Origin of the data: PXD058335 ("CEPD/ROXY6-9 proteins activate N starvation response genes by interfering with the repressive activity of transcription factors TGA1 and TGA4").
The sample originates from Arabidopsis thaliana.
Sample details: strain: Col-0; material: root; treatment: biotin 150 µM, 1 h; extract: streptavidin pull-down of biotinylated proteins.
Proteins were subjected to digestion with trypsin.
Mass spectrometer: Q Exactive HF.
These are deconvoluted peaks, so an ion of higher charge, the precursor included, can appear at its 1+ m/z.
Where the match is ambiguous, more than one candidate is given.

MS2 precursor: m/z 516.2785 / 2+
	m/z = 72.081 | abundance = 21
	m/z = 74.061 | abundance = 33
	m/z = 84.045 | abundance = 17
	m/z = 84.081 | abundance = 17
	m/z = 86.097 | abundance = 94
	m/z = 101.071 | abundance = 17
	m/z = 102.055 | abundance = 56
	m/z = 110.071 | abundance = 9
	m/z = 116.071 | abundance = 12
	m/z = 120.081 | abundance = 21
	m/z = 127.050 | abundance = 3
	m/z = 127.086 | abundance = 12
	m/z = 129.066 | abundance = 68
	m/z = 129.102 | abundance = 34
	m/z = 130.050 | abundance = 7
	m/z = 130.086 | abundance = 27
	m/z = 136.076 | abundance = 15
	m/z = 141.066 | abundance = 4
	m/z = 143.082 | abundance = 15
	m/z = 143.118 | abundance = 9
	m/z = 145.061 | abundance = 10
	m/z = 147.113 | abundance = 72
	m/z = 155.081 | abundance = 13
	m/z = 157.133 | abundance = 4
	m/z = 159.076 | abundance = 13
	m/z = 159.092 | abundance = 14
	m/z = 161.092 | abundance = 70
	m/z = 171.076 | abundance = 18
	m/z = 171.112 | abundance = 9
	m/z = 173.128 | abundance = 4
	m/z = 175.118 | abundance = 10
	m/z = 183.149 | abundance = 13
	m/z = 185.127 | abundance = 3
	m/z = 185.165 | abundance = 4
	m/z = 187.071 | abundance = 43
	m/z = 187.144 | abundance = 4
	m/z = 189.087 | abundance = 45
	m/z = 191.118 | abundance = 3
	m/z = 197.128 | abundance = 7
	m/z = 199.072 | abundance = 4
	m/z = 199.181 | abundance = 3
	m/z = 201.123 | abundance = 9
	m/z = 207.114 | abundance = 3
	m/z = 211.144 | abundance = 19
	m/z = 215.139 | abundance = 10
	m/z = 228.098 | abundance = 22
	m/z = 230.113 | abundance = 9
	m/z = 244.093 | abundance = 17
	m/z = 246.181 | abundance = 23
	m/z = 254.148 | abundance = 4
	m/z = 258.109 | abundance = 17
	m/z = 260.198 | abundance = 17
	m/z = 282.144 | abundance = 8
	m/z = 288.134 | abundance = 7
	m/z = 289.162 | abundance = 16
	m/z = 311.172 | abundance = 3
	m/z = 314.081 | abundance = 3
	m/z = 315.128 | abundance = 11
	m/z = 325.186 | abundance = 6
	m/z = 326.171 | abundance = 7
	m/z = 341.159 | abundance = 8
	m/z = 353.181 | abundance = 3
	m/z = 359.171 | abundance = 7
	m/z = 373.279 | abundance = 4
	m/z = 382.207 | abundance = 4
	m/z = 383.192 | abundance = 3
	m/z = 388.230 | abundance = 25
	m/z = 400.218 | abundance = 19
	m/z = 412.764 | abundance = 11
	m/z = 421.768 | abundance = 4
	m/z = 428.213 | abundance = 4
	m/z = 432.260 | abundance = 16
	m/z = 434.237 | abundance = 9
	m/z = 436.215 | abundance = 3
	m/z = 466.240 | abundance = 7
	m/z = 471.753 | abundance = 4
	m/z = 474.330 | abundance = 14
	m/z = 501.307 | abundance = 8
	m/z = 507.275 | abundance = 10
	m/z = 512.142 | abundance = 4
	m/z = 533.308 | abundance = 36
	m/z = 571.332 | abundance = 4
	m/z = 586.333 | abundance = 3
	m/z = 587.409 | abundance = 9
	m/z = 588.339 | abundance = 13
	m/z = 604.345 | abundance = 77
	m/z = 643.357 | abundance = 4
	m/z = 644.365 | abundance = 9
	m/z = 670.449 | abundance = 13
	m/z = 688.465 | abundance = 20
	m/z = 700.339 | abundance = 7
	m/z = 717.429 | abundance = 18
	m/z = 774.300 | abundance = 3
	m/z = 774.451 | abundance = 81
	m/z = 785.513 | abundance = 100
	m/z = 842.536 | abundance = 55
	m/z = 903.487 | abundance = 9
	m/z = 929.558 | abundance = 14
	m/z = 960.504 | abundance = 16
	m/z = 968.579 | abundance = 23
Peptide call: AGEGLATWVK, 99%
Mods: none | Elemental formula: C47H74N12O14 | Calculated monoisotopic mass: 1030.5447 Da | Error: -2.2 ppm | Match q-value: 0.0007 | Neutral mass: 1030.542 Da
Annotated peaks: {"86.097": "imm L/I", "774.451": "y7+", "604.345": "y5+", "147.113": "y1+", "129.066": "b2+", "102.055": "imm E", "533.308": "y4+", "129.102": "y1-H2O+", "74.061": "imm T", "130.086": "y1-NH3+", "246.181": "y2+", "72.081": "imm V", "400.218": "a5+", "717.429": "y6+", "258.109": "b3+", "244.093": "internal GEG", "101.071": "a2+", "84.081": "imm K-NH3", "84.045": "imm E-H2O", "432.260": "y3+", "159.092": "imm W", "315.128": "b4+", "507.275": "prec-H2O++", "903.487": "y8+", "230.113": "a3+", "341.159": "internal ATW-H2O", "359.171": "internal ATW", "428.213": "b5+", "471.753": "y9-H2O++", "586.333": "y5-H2O+"}